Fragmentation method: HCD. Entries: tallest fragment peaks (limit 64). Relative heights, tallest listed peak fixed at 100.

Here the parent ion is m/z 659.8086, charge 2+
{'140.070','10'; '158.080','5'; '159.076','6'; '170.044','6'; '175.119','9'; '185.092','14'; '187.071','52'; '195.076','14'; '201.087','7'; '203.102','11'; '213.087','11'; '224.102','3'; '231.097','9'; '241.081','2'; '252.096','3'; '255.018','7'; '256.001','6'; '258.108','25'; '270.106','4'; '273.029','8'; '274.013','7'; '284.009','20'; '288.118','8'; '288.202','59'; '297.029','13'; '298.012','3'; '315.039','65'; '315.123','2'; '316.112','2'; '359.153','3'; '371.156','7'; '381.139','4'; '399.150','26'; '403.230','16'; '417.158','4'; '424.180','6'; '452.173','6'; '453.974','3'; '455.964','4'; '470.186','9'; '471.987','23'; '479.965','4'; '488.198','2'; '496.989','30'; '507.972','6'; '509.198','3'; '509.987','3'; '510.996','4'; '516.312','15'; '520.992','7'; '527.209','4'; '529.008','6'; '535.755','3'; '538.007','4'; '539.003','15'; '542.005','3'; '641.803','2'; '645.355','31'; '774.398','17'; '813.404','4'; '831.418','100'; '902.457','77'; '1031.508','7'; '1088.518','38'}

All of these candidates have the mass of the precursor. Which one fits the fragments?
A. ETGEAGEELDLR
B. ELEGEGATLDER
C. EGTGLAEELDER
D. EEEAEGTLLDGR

A - ETGEAGEELDLR. Match counts for b and y ions: 14 for A, 1 for B, 4 for C and 1 for D.

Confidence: 0.99
Peaks accounted for:
int(TG) 159.076
y1 175.119
int(GE) 187.071
int(EA) 201.087
a2 203.102
b2-H2O 213.087
b2 231.097
int(GEA) 258.108
b3-H2O 270.106
b3 288.118
y2 288.202
int(GEE) 316.112
int(TGEA) 359.153
b4-H2O 399.150
y3 403.230
b4 417.158
b5-H2O 470.186
b5 488.198
y4 516.312
b6-H2O 527.209
y10-H2O(2+) 535.755
y5 645.355
y6 774.398
y7-H2O 813.404
y7 831.418
y8 902.457
y9 1031.508
y10 1088.518